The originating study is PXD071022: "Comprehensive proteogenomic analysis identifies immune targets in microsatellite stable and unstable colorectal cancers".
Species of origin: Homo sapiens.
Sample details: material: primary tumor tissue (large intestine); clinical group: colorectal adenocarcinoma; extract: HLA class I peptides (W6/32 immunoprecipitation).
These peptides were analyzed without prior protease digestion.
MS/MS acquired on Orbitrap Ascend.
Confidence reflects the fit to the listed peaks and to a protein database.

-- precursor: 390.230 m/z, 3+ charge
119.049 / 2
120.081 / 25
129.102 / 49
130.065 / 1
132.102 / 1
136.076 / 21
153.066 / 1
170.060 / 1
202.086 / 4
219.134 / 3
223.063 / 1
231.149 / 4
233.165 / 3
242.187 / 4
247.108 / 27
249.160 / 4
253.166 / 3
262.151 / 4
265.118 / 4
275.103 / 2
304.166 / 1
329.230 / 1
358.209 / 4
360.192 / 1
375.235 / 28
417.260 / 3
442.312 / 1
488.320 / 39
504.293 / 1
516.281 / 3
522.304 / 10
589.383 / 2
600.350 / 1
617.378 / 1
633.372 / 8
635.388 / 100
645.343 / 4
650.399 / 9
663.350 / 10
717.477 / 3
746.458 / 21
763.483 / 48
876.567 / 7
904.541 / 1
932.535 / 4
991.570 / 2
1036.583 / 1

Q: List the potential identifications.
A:
* EYIKFLRSI	99%

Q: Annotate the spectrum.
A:
- y5, 635.388
- y6, 763.483
- y4, 488.320
- y3, 375.235
- Imm-F, 120.081
- Imm-Y, 136.076
- y6-NH3, 746.458
- b5-H2O, 663.350
- y7, 876.567
- y3-NH3, 358.209
- a2, 265.118
- int. IK, 242.187
- b7-H2O, 932.535
- int. FLR, 417.260
- b4-H2O, 516.281
- y2, 219.134
- b2-H2O, 275.103
- int. FLRS, 504.293
- y5-H2O, 617.378
- y1, 132.102

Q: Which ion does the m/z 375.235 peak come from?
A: m/z 375.235 = y3; the last 3 residues (RSI), charge 1+.